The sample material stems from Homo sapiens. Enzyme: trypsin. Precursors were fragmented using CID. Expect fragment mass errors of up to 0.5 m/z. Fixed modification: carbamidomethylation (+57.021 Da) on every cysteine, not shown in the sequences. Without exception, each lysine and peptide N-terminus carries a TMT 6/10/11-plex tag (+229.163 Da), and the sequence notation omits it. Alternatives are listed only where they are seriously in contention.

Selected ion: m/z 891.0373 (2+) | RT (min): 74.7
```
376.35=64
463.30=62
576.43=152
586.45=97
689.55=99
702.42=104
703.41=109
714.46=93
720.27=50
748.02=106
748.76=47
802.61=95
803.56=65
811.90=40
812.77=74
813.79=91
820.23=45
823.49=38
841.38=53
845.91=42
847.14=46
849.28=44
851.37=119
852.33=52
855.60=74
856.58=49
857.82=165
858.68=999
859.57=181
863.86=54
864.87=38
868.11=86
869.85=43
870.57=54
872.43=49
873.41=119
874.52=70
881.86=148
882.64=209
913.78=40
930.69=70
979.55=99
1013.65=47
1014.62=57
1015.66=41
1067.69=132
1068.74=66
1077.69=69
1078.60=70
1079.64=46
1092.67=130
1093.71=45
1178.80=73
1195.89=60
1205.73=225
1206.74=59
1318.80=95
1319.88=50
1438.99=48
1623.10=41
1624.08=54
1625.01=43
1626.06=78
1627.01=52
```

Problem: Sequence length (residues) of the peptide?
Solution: Its length is 11 residues.

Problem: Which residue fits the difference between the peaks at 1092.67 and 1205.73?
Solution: Measured gap 113.06 versus residue mass 113.08: a match to leucine or isoleucine (L/I).

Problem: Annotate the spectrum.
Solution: 376.35 = y1 | 463.30 = y2 | 576.43 = y3 | 689.55 = y4 | 802.61 = y5 | 930.69 = y6 | 1067.69 = y7 | 1195.89 = y8 | 1438.99 = y10 | 586.45 = b3 | 714.46 = b4 | 851.37 = b5 | 979.55 = b6 | 1092.67 = b7 | 1205.73 = b8 | 1318.80 = b9 | 703.41 = b10^2+ | 1178.80 = y8-17 | 823.49 = a5 | 881.86 = parent-18^2+ | 852.33 = b5 iso1 | 1068.74 = y7 iso1 | 1093.71 = b7 iso1 | 1206.74 = b8 iso1 | 1319.88 = b9 iso1

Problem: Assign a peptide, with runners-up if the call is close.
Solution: LNEQHQLILSK, 99%

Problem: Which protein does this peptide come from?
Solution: Stromal membrane-associated protein 1 (SMAP1, Q8IYB5), residues 13 to 23.